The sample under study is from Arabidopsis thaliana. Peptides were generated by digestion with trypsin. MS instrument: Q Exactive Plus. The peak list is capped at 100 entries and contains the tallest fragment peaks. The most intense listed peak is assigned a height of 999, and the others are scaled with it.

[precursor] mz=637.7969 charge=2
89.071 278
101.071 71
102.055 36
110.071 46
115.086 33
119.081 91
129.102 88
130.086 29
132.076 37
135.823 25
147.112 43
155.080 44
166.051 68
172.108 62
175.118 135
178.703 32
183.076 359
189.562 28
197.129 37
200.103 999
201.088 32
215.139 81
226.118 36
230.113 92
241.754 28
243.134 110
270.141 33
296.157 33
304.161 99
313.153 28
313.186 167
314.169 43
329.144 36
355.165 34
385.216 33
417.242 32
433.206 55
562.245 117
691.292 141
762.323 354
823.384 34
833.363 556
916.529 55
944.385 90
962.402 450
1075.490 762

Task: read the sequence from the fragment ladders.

Precursor m/z 637.7969 at 2+ works out to 1273.579 Da neutral mass.

Beginning at water plus a proton (19.018), read the y ions from the C-terminus:
y1 175.118: +156.100 = R
y2 304.161: +129.043 = E
y3 433.206: +129.045 = E
y4 562.245: +129.039 = E
y5 691.292: +129.047 = E
y6 762.323: +71.031 = A
y7 833.363: +71.040 = A
y8 962.402: +129.039 = E
y9 1075.490: +113.088 = L/I
From the last y ion up to MH+: 199.10 = a gap that could be A + Q

b series, reading in from the N-terminus, initial value a proton (1.007):
b2 200.103: +199.096 = a gap that could be A + Q
b3 313.186: +113.083 = L/I

What the steps support is [gap 199.096]LEAAEEEER; they leave the rest open. L is written for L/I.

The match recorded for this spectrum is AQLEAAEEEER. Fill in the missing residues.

AQ accounts for the 199.096 gap (calc. 199.096).
The whole peptide comes to 1273.579 Da, against 1273.579 measured.

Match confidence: 99%
Explained peaks: 200.103 b2, 1075.490 y9, 833.363 y7, 962.402 y8, 183.076 b2-NH3, 762.323 y6, 313.186 b3, 691.292 y5, 175.118 y1, 562.245 y4, 243.134 internal-LE, 304.161 y2, 944.385 y8-H2O, 215.139 internal-LE-CO, 101.071 Q immonium, 172.108 a2, 433.206 y3, 314.169 internal-LEA, 102.055 E immonium, 296.157 b3-NH3, 201.088 internal-EA